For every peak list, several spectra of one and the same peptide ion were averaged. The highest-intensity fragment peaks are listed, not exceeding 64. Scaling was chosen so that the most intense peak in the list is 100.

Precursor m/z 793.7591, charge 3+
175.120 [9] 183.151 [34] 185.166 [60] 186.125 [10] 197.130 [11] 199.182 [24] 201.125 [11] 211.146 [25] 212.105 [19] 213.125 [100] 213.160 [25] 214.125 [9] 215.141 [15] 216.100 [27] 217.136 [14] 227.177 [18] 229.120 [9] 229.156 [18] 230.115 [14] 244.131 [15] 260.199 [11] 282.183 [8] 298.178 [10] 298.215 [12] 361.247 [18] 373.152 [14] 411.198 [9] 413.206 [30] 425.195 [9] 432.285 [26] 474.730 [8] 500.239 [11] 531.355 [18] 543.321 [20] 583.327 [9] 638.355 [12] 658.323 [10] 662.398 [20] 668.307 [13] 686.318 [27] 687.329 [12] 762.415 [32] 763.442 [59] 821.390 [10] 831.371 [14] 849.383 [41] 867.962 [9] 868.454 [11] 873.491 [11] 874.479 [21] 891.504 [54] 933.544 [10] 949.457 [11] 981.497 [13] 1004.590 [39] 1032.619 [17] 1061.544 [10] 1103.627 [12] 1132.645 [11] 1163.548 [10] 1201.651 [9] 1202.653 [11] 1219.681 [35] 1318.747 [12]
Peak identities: 185.166 a2, 213.160 b2, 260.199 y2, 298.178 int(PLS), 361.247 y3, 413.206 int(PLSD), 432.285 y4, 500.239 int(PLSDS), 531.355 y5, 662.398 y6, 686.318 int(PLSDSW), 687.329 int(PLSDSW) M+1, 763.442 y7, 873.491 y8-H2O, 874.479 y8-NH3, 891.504 y8, 1004.590 y9, 1061.544 b9, 1132.645 y10, 1202.653 y11-NH3, 1219.681 y11, 1318.747 y12
Top candidate: LVPLSDSWYVSQLQTMVATLK, 99%
PTMs: none | Chemical formula: C109H175N25O32S | Explained intensity: 43% | Backbone bonds with an ion: 12 of 20

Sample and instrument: Origin (species): Escherichia coli. The peptide ions were fragmented by HCD.